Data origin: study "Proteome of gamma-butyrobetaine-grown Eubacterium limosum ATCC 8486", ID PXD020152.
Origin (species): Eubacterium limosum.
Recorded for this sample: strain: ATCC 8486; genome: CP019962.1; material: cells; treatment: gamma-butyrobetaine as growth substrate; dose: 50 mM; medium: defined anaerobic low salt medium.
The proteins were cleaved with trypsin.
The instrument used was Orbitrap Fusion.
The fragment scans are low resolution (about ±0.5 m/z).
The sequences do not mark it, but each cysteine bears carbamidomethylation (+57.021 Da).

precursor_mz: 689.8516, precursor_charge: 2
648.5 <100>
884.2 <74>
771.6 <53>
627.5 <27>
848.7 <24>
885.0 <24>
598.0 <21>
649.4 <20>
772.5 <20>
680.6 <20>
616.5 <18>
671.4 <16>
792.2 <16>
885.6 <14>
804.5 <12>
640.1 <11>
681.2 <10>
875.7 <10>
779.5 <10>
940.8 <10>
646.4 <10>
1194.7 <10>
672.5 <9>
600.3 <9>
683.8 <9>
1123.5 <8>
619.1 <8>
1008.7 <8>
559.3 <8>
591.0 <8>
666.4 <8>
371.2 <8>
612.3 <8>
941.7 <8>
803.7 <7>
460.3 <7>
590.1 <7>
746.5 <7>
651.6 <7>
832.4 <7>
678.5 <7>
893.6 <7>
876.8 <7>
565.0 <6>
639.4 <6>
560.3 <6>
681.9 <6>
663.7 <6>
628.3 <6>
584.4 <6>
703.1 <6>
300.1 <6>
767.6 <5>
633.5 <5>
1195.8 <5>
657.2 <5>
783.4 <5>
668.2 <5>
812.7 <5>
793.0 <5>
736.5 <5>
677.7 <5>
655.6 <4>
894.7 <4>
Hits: {"IAADDNYGGTLLR": "99%"}
Modified residues: none
Calculated mass: 1377.6888 Da
Backbone bonds with an ion: 8 of 12
Source protein: GmrSD restriction endonucleases N-terminal domain-containing protein (B2M23_04415, A0AAC9W2A2)
Protein positions: 224-236
Organism: Eubacterium limosum
Measured neutral mass: 1377.689 Da
Explained peaks: 559.3: y5 | 616.5: y6 | 779.5: y7 | 893.6: y8 | 1008.7: y9 | 1123.5: y10 | 1194.7: y11 | 598.0: y11^2+ | 633.5: y12^2+ | 371.2: b4 | 600.3: b6 | 681.2: parent-18^2+ | 894.7: y8 iso1 | 1195.8: y11 iso1